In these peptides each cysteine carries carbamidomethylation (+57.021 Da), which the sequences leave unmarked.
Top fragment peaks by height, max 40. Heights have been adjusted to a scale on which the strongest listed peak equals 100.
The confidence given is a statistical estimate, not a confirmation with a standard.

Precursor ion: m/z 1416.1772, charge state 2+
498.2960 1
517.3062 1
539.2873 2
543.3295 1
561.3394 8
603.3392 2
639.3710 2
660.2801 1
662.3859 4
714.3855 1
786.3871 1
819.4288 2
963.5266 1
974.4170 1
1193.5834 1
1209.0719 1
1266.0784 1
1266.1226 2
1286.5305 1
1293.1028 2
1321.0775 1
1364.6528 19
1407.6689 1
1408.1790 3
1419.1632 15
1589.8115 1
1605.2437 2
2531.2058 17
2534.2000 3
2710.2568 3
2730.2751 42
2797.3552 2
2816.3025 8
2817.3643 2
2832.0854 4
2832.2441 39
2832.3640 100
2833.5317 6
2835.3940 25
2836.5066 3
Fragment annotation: 561.3394 y5; 662.3859 y6; 963.5266 y9; 2730.2751 y25; 603.3392 b6; 498.2960 b5-H2O; 819.4288 b8-H2O; 1407.6689 prec-NH3++; 1408.1790 prec-NH3++ M+1
Ranking: {"TTTIVSFSNDPDANQNYGPFTPGFIK": "60%", "anything else": "40%"}

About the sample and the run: The biological material was derived from Chryseobacterium nematophagum. Sample conditions: material: culture supernatant (secreted proteins); time: overnight culture; extract: TCA precipitation. The digest was prepared with trypsin. Source instrument: timsTOF HT.